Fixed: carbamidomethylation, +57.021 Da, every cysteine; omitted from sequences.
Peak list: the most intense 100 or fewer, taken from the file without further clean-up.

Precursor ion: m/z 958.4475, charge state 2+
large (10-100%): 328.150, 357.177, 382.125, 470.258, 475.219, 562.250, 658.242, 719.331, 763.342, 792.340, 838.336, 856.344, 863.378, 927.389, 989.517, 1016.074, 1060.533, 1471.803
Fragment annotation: 357.177 [int. IDQ], 382.125 [y3], 470.258 [b4], 475.219 [int. PTFE], 562.250 [int. PTFES], 658.242 [y5], 792.340 [y7-CH4SO], 838.336 [y7-H2O], 856.344 [y7], 863.378 [y8-CH4SO], 927.389 [y8], 989.517 [b8], 1060.533 [b9]
Possible sequences:
1. LIDQLGWYAPTFESM[Oxidation]E, fairly confident
Mods: oxidation on M15
Elemental formula: C88H126N18O28S
Theoretical neutral mass: 1914.8710 Da
Share of listed intensity explained: 78%
Order not shown by the fragments: L1-Q4, L5-Y8, P10-T11, F12-E13, S14-E16

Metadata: The material is from Arabidopsis thaliana. Experimental condition: strain: Col-0; time: 2.5 weeks growth; medium: soil, 16 hour photoperiod. The protease used was trypsin. Acquisition instrument: Q Exactive.